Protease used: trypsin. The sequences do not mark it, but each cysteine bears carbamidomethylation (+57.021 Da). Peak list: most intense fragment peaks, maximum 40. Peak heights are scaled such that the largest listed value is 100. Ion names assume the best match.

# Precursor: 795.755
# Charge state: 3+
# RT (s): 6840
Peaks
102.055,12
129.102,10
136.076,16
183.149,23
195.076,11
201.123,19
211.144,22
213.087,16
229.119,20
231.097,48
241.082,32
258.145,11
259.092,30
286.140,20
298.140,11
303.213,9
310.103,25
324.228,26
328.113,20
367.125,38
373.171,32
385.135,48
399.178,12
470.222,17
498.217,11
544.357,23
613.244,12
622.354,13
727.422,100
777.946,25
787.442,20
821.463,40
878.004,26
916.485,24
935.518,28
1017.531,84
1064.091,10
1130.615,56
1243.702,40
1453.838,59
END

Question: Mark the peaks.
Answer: 303.213: y2 +RK, 544.357: y4 +QI, 787.442: y6 +QD, 916.485: y7 +E, 1017.531: y8 +T, 1130.615: y9 +I, 1243.702: y10 +L, 622.354: y10++, 1453.838: y12 +PI, 727.422: y12++, 777.946: y13++ +T, 821.463: y14++ +S, 878.004: y15++ +L, 935.518: y16++ +D, 1064.091: y19++ +SGL, 259.092: b2 +EE, 129.102: y1-H2O, 241.082: b2-H2O, 328.113: b3-H2O, 385.135: b4-H2O, 498.217: b5-H2O, 613.244: b6-H2O, 102.055: a1, 231.097: a2, 183.149: int PI-CO, 201.123: int LS, 211.144: int PI, 229.119: int LD, 258.145: int SGL, 286.140: int GLD, 324.228: int PIL, 373.171: int SGLD

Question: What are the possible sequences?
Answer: EESGLDLSTPILITEQDQIRK
Conf.: firm, 99%
Other possibilities: -

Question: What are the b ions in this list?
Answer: b2.